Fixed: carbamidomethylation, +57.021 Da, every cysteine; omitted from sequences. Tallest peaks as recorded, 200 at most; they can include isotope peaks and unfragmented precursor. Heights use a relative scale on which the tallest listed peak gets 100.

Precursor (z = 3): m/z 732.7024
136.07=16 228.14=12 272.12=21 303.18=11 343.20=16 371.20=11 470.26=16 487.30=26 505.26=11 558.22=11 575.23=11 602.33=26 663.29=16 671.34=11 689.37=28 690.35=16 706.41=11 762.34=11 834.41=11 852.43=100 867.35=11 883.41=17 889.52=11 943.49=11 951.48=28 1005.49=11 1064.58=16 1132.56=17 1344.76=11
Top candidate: GVDVVAYANQDLVYSDLAAGR
Probability correct: 0.90
Modified residues: none | Chemical formula: C96H150N26O33 | Precursor error: -0.2 ppm | Intensity explained: 51% | Cleavages seen: 8 of 20 | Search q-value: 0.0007 | Species: Escherichia coli | Neutral mass: 2195.085 Da | Residues whose order the peaks leave open: G1-D3, A6-D11, Y14-S15, L17-A18, A19-R21
Fragment annotation:
303.18	y3
487.30	y5
602.33	y6
852.43	y8
951.48	y9
1064.58	y10
272.12	b3
470.26	b5
671.34	y7-H2O
834.41	y8-H2O

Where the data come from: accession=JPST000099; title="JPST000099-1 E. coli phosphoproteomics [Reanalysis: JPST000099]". Sample from Escherichia coli. The sample: extract: phosphopeptide enrichment. The proteins had been digested by trypsin. The instrument in this experiment was TripleTOF 5600.